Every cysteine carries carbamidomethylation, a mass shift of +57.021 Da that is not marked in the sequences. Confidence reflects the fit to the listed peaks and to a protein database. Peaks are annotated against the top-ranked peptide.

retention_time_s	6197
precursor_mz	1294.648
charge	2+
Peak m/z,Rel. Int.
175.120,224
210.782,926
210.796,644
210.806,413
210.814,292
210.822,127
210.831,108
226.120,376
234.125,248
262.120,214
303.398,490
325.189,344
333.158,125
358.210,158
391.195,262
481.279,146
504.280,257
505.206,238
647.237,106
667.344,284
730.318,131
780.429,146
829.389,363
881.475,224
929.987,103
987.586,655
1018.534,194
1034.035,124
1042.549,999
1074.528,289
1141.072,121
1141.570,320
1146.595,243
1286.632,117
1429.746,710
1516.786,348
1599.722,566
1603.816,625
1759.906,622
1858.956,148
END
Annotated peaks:
y(1) 175.12
y(3) 391.20
y(4) 504.28
y(5) 667.34
y(6) 780.43
y(7) 881.48
y(8) 1018.53
y(9) 1146.60
y(12) 1429.75
y(13) 1516.79
y(14) 1603.82
y(16) 1759.91
y(17)^2 929.99
y(19)^2 1042.55
b(2) 262.12
b(3) 333.16
b(5) 505.21
b(7) 730.32
b(8) 829.39
y(19)-NH3^2 1034.04
a(2) 234.13
internal-PQ 226.12
internal-PQV 325.19
internal-PQVGV 481.28
Top hit: NFAGDPQVGVSSPSVQHTLYLSER, very strong, 99%
Chemical formula: C113H174N32O38
Monoisotopic mass: 2587.2667 Da
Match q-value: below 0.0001
Observed mass: 2587.281 Da

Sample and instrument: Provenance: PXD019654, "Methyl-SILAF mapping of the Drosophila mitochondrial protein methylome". Taxonomy: Drosophila melanogaster. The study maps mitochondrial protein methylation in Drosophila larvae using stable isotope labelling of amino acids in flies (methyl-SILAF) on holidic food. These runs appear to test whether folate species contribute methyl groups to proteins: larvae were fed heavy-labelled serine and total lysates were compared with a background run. The peptides result from digestion with trypsin. Fragmented using HCD.